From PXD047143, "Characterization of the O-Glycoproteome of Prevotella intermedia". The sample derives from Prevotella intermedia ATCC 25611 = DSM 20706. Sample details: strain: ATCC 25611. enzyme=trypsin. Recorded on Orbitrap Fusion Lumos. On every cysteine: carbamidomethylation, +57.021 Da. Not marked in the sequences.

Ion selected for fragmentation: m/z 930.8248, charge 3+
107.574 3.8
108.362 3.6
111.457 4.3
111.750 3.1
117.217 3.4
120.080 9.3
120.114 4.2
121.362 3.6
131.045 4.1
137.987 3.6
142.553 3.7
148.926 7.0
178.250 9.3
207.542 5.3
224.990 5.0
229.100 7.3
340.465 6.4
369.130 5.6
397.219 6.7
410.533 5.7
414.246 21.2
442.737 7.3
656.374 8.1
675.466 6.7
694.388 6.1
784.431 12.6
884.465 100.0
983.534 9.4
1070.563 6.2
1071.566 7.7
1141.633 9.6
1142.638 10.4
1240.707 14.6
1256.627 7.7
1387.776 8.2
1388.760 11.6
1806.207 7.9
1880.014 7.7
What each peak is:
- 884.465: y8
- 414.246: y4
- 1240.707: b12
- 784.431: b8
- 1142.638: b11 isotope
- 1141.633: b11
- 983.534: y9
- 120.080: immonium F
- 1387.776: b13
- 656.374: y6
- 1256.627: y12
- 1071.566: y10 isotope
- 442.737: y8++
- 229.100: int(PM)
- 397.219: y4-NH3
- 1070.563: y10
- 694.388: b13++
Suggested sequence: AADGSLLRPFIVFFGESVPMIEPAAR - probable
Modifications: none; Chemical formula: C129H200N32O35S; Monoisotopic mass: 2789.4575 Da; Error: -1.7 ppm; Intensity explained: 69%; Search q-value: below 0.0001; Precursor neutral mass: 2789.453 Da; Residues whose order the peaks leave open: A1-R8, P9-I11, G15-E16, P19-M20, I21-E22, P23-R26